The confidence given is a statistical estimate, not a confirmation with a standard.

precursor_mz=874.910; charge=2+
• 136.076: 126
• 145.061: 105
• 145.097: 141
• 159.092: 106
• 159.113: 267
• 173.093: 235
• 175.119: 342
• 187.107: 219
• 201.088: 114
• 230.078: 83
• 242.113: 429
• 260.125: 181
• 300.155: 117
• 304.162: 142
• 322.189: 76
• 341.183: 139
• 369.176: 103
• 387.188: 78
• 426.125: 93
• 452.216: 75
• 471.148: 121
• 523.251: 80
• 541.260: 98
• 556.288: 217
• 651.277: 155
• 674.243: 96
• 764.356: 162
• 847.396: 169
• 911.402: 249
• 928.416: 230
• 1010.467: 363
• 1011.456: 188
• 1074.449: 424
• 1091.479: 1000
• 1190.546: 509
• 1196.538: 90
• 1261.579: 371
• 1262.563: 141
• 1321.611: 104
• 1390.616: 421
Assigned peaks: {"175.119": "y1 +R", "556.288": "y4 +FYA", "928.416": "y7 +QED", "1091.479": "y8 +Y", "1190.546": "y9 +V", "1261.579": "y10 +A", "1390.616": "y11 +E", "173.093": "b2 +TA", "260.125": "b3 +S", "1074.449": "y8-17", "242.113": "b3-18", "341.183": "b4-18", "541.260": "b6-18", "145.097": "a2", "159.113": "int SV-28", "187.107": "int SV", "201.088": "int EA", "300.155": "int VEA", "387.188": "int ASVE", "136.076": "immonium Y"}
Peptide matches:
- TASVEAVYQEDFYAR - 0.99
Matched intensity: 68%
Bond coverage: 9 of 14
Source protein: Beta-galactosidase GanA (ganA, O07012)
Protein positions: 549-563
Precursor neutral mass: 1747.805 Da

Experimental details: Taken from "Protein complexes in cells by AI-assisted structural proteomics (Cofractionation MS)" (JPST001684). Sample organism: Bacillus subtilis subsp. subtilis str. 168. Sample conditions: strain: 168. Proteins were proteolysed with trypsin. Measured on Q Exactive.